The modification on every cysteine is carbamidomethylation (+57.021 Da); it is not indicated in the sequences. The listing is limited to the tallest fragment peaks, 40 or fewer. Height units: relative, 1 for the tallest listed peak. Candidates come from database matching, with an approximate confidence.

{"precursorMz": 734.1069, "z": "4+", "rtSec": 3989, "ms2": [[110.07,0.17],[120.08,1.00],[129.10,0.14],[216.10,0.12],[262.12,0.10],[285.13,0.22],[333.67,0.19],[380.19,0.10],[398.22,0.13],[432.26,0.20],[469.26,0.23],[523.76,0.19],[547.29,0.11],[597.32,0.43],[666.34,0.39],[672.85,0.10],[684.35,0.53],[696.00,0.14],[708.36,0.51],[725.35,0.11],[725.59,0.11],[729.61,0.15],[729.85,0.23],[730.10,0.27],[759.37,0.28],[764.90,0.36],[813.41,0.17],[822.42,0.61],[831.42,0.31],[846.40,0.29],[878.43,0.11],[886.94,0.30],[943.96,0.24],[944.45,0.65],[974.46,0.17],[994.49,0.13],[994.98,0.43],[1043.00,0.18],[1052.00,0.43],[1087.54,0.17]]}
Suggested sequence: HFLAQSFNTN[Deamidated]EDIAEKLQSPDDERK
Confidence: 0.60
Other candidates: HFLAQSFNTNEDIAEKLQSPDDERK via the M+1 peak 0.30
Observed mass: 2932.398 Da
Ions assigned under the best match:
- 110.07: immonium H
- 120.08: immonium F
- 129.10: y1-H2O
- 216.10: internal QS
- 262.12: internal FN
- 285.13: b2
- 333.67: b6-H2O^2
- 398.22: b3
- 432.26: y3
- 469.26: b4
- 523.76: b9^2
- 547.29: y4
- 597.32: b5
- 666.34: b6-H2O
- 672.85: y11^2
- 684.35: b6
- 708.36: y12^2
- 729.61: p-H2O^4
- 729.85: p-NH3^4
- 730.10: p-NH3^4 iso1
- 759.37: y6
- 764.90: y13^2
- 813.41: b7-H2O
- 822.42: y14^2
- 831.42: b7
- 846.40: y7
- 878.43: y15-NH3^2
- 886.94: y15^2
- 944.45: y16^2
- 974.46: y8
- 994.98: y17^2
- 1043.00: y18-H2O^2
- 1052.00: y18^2
- 1087.54: y9

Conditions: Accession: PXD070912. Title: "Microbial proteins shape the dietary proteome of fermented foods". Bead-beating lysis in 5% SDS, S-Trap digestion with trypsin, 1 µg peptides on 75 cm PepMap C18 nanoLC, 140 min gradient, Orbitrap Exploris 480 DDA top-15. Experimental condition: material: tempeh; extract: SDS lysate, S-Trap tryptic peptides. Digestion protease: trypsin. Instrument: Orbitrap Exploris 480; fragmentation: HCD.